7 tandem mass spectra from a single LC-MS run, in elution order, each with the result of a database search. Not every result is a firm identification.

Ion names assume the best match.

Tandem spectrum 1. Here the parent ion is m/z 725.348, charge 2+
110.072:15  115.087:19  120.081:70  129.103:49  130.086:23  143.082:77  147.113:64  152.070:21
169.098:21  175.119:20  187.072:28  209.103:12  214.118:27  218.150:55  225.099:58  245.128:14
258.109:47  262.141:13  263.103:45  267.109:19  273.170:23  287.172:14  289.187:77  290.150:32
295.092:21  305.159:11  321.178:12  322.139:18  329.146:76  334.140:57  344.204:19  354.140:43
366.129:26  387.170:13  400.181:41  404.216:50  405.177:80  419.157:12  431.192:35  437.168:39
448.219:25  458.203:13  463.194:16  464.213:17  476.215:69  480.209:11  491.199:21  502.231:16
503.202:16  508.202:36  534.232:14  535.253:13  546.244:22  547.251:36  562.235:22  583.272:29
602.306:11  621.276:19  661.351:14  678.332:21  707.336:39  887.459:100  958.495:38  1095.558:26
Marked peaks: 175.12 -> y1 +R; 887.46 -> y8; 958.50 -> y9 +A; 1095.56 -> y10 +H; 225.10 -> b2 +SH; 354.14 -> b3 +E; 491.20 -> b4 +H; 562.24 -> b5 +A; 110.07 -> immonium H
Proposed sequence: SHEHAPSEVSNVR as its M+1 isotope
Posterior probability: 70%
Could also be: none close

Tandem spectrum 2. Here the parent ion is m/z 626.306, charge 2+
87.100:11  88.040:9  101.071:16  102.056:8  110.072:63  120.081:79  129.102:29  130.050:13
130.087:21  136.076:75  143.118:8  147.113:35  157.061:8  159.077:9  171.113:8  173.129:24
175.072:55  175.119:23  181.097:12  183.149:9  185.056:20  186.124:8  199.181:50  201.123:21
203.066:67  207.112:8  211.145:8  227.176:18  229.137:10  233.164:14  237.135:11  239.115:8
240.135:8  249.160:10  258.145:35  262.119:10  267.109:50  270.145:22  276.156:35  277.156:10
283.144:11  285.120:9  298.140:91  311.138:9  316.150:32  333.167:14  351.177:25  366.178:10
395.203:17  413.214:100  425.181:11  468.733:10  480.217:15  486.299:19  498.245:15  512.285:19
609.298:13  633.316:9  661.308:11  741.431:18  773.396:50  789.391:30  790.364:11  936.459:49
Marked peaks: no assignments
Proposed sequence: unknown

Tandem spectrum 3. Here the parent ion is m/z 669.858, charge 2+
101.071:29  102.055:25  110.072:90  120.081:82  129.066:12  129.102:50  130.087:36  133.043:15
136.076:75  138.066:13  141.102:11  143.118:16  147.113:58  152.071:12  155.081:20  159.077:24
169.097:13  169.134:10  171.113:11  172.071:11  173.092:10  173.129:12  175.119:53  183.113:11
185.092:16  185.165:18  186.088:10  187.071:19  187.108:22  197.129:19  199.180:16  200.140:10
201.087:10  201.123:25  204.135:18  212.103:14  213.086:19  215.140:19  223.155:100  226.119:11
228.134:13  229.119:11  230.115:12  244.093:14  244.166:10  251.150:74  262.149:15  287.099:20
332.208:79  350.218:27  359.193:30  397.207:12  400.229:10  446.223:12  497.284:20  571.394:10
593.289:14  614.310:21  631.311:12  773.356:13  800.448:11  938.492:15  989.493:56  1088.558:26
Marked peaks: 147.11 -> y1 +K; 359.19 -> y3 +PD; 446.22 -> y4 +S; 593.29 -> y5 +F; 989.49 -> y9; 1088.56 -> y10 +V; 251.15 -> b2 +HI; 350.22 -> b3 +V; 129.10 -> y1-H2O; 130.09 -> y1-NH3; 332.21 -> b3-H2O; 223.16 -> a2; 143.12 -> internal GI-CO; 155.08 -> internal PG; 169.13 -> internal VP-CO; 171.11 -> internal GI; 185.09 -> internal SP; 197.13 -> internal VP; 213.09 -> internal PD; 397.21 -> internal PGIE; 631.31 -> internal PGIEFS; 102.06 -> immonium E; 110.07 -> immonium H; 120.08 -> immonium F
Proposed sequence: HIVPGIEFSPDK
Posterior probability: 99%
Could also be: none close

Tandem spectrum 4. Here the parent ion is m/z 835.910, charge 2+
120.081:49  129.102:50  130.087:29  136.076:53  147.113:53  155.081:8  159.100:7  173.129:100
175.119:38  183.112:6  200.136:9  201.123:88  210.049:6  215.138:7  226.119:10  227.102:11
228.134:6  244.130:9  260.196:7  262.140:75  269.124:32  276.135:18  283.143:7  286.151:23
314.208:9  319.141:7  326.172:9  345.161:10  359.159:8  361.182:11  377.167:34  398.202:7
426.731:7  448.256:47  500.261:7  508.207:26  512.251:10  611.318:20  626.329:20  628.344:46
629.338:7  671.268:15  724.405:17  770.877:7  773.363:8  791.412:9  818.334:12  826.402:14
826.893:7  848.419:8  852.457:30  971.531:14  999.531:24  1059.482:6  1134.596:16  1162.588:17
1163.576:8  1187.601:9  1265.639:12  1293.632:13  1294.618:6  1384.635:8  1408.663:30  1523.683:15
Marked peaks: 147.11 -> y1 +K; 262.14 -> y2 +D; 377.17 -> y3 +D; 508.21 -> y4 +M; 671.27 -> y5 +Y; 818.33 -> y6 +F; 1059.48 -> y8 +IQ; 1384.64 -> y11 +PEV; 770.88 -> y12^2 +R; 286.15 -> b2 +ER; 512.25 -> b4 +PE; 611.32 -> b5 +V; 724.41 -> b6 +I; 852.46 -> b7 +Q; 426.73 -> b7^2; 999.53 -> b8 +F; 500.26 -> b8^2; 1162.59 -> b9 +Y; 1293.63 -> b10 +M; 1408.66 -> b11 +D; 1523.68 -> b12 +D; 129.10 -> y1-H2O; 130.09 -> y1-NH3; 244.13 -> y2-H2O; 359.16 -> y3-H2O; 269.12 -> b2-NH3; 971.53 -> a8; 1134.60 -> a9; 1265.64 -> a10; 826.40 -> p-H2O^2; 826.89 -> p-NH3^2; 227.10 -> internal PE; 276.14 -> internal QF; 326.17 -> internal PEV; 120.08 -> immonium F; 136.08 -> immonium Y
Proposed sequence: ERPEVIQFYMDDK as its M+1 isotope
Posterior probability: 90%
Could also be: none close

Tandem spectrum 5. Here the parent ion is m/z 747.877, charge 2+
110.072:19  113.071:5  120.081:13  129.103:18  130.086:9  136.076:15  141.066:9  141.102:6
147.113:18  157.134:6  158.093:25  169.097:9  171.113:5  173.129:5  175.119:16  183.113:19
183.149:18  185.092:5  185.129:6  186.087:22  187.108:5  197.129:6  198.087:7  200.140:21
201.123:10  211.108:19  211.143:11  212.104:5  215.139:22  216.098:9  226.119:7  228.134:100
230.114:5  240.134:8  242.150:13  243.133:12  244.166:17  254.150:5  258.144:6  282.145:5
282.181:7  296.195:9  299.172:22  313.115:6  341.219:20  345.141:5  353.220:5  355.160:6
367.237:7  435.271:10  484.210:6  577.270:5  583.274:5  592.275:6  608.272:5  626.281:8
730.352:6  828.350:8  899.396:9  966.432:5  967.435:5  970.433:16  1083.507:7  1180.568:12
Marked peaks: 175.12 -> y1 +R; 828.35 -> y6; 899.40 -> y7 +A; 970.43 -> y8 +A; 1083.51 -> y9 +L; 1180.57 -> y10 +P; 243.13 -> b2 +EI; 158.09 -> y1-NH3; 215.14 -> a2; 136.08 -> immonium Y
Proposed sequence: EIAPLAATEEMYR as its M+1 isotope
Posterior probability: 90%
Could also be: none close

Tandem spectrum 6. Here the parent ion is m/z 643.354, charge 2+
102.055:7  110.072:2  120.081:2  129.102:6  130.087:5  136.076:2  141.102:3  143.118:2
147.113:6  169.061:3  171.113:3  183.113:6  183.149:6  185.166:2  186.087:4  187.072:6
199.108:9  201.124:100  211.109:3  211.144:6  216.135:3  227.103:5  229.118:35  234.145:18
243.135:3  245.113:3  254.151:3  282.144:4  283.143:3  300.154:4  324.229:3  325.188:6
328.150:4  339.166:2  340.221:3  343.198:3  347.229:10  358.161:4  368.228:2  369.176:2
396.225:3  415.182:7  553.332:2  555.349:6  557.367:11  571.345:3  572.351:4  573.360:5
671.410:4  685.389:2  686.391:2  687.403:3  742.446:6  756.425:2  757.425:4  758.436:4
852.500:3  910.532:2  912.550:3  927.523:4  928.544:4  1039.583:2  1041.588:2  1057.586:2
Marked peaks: 147.11 -> y1 +K; 234.15 -> y2 +S; 347.23 -> y3 +I; 573.36 -> y5 +P[Oxidation]I; 687.40 -> y6 +N; 758.44 -> y7 +A; 928.54 -> y9 +GL; 1057.59 -> y10 +E; 229.12 -> b2 +DL; 358.16 -> b3 +E; 415.18 -> b4 +G; 129.10 -> y1-H2O; 130.09 -> y1-NH3; 216.14 -> y2-H2O; 555.35 -> y5-H2O; 910.53 -> y9-H2O; 1039.58 -> y10-H2O; 211.11 -> b2-H2O; 201.12 -> a2; 143.12 -> internal GL-CO; 169.06 -> internal EG-H2O; 171.11 -> internal GL; 186.09 -> internal AN; 187.07 -> internal EG; 243.14 -> internal LE; 282.14 -> internal LEG-H2O; 300.15 -> internal LEG; 340.22 -> internal P[Oxidation]II; 102.06 -> immonium E
Proposed sequence: DLEGLANP[Oxidation]IISK
Posterior probability: 70%
Could also be: none close

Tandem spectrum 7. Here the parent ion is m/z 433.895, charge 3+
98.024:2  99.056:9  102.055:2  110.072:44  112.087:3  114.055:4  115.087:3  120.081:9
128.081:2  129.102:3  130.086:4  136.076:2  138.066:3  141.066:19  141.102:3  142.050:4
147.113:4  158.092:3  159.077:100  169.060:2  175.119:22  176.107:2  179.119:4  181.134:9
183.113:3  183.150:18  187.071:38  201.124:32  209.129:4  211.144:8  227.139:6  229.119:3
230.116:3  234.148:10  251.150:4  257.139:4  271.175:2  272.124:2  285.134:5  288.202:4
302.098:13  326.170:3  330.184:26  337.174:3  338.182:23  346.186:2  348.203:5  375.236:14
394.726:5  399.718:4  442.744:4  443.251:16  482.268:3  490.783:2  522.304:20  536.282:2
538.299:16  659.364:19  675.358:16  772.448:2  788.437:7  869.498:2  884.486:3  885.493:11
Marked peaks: 175.12 -> y1 +R; 288.20 -> y2 +I; 375.24 -> y3 +S; 522.30 -> y4 +F; 675.36 -> y5 +H[Oxidation]; 338.18 -> y5^2; 788.44 -> y6 +L; 394.73 -> y6^2; 885.49 -> y7 +P; 443.25 -> y7^2; 187.07 -> b2 +DA; 302.10 -> b3 +D; 158.09 -> y1-NH3; 271.18 -> y2-NH3; 179.12 -> y3-H2O^2; 490.78 -> y8-H2O^2; 169.06 -> b2-H2O; 159.08 -> a2; 183.11 -> internal SI-H2O; 183.15 -> internal LP-CO; 201.12 -> internal SI; 211.14 -> internal LP; 229.12 -> internal DL; 326.17 -> internal DLP; 110.07 -> immonium H; 112.09 -> immonium R-NH3; 120.08 -> immonium F
Proposed sequence: DADLPLH[Oxidation]FSIR
Posterior probability: 65%
Could also be: DADLP[Oxidation]LHFSIR (5%)
These differ only in where the modification sits.

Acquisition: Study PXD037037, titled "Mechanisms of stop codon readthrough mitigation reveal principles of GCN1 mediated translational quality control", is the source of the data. Organisms in this study: Caenorhabditis elegans and Homo sapiens. Worm lysates were used for GFP-Trap or UV-crosslinked biotinylated-probe mRNA pull-down. Bound proteins were digested on-bead with the iST kit (trypsin) and measured label-free on a Q Exactive HF. Digestion: trypsin. Instrument and fragmentation method: Q Exactive HF, HCD.